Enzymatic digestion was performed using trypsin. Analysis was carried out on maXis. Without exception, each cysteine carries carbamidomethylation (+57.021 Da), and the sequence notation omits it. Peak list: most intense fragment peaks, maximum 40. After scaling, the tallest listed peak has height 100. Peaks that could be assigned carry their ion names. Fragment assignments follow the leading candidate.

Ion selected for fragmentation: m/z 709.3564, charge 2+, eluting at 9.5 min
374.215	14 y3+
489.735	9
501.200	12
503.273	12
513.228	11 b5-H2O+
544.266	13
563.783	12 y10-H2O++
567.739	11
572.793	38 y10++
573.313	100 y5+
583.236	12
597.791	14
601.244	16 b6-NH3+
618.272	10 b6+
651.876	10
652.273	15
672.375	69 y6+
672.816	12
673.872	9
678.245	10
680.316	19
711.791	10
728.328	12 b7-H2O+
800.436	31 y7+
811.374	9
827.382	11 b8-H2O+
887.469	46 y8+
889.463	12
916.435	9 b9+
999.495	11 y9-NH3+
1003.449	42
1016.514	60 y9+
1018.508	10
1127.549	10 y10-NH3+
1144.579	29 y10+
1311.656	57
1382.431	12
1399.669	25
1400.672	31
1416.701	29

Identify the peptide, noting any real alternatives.
* SSVQESQVAQQAR (firm, 99%)